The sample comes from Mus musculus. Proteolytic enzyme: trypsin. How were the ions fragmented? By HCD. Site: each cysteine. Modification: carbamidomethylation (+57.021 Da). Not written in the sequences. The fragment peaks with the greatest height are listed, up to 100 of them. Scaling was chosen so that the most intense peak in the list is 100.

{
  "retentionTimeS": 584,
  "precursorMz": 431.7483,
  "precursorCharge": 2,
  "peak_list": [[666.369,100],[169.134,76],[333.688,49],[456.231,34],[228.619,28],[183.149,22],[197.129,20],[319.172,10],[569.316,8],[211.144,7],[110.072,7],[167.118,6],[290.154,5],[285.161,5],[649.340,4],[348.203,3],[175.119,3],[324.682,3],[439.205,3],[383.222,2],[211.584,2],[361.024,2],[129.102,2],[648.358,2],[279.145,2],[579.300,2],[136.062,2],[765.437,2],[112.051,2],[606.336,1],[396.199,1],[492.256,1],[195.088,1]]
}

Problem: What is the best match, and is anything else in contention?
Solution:
  PVPIHGSR, 99%

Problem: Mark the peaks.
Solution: 110.072 is imm(H), 169.134 is a2+, 175.119 is y1+, 183.149 is internal PI-CO, 195.088 is internal HG, 197.129 is b2+, 211.144 is internal PI, 228.619 is y4++, 285.161 is y5++, 319.172 is y3+, 324.682 is y6-H2O++, 333.688 is y6++, 348.203 is internal PIH, 383.222 is y7++, 439.205 is y4-NH3+, 456.231 is y4+, 492.256 is internal PIHGS, 569.316 is y5+, 648.358 is y6-H2O+, 649.340 is y6-NH3+, 666.369 is y6+, 765.437 is y7+

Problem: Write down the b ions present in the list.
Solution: b2.

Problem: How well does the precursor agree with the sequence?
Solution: By calculation the m/z is 431.7483, which means an error of 0.0 ppm.

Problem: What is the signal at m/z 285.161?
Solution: The peak at m/z 285.161 comes from y5++, that is, the last 5 residues (IHGSR), charge 2+.

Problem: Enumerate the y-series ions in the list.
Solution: y1, y3, y4, y5, y6 and y7.